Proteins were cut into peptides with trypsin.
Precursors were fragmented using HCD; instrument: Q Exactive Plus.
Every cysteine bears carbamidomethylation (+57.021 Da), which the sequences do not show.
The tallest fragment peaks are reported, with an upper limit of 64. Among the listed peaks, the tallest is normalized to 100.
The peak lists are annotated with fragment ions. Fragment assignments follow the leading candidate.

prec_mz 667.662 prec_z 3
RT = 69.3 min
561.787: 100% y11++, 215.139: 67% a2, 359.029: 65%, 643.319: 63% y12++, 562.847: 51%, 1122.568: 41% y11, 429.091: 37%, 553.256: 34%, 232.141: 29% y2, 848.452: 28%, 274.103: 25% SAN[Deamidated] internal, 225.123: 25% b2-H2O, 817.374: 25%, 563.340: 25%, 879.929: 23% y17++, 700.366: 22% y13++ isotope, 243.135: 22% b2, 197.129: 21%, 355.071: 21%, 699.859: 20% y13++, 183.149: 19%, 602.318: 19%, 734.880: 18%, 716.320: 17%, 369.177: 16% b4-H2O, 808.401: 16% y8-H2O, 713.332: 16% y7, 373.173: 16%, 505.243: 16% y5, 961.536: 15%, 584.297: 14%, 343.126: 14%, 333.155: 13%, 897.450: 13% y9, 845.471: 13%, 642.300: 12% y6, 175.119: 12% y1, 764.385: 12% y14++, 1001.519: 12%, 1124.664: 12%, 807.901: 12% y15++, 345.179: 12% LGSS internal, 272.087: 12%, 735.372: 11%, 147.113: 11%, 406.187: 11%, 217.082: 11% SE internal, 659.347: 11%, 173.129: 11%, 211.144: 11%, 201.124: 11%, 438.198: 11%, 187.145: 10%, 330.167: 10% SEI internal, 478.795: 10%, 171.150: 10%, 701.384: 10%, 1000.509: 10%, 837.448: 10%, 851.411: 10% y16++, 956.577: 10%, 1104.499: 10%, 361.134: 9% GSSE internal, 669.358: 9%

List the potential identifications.
ELGSSEIYPQALAHSAN[Deamidated]GR - 0.95

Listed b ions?
b2.